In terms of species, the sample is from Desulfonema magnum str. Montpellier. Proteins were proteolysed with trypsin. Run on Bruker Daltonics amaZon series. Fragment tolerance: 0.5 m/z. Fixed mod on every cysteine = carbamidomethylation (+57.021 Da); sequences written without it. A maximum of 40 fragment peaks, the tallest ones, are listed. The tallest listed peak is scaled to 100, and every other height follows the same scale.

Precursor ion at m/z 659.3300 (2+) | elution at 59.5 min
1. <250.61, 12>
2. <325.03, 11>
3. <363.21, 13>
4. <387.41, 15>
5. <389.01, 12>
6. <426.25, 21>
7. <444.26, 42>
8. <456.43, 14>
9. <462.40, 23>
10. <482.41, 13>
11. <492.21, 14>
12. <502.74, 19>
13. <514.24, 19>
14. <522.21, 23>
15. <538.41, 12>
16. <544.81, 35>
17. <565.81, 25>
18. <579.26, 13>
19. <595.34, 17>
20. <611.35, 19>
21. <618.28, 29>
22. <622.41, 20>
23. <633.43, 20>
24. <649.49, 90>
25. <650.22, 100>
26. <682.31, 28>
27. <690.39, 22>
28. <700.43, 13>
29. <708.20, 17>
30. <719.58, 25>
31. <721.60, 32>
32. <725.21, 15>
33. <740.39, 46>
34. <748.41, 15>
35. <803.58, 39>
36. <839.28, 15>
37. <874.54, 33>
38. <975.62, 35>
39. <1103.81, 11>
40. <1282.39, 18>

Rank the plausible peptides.
NDLTANAGVTDVK
Probability correct: 99%

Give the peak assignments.
prec-18^2+	650.22
b8-17	740.39
b4	444.26
y8	803.58
y11^2+	544.81
y10	975.62
y9	874.54
y6	618.28
b7-18	682.31
y4	462.40
b4-18	426.25
b6-18	611.35
b7	700.43
b3-18	325.03

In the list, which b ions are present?
b4 and b7.

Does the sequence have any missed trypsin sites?
Zero.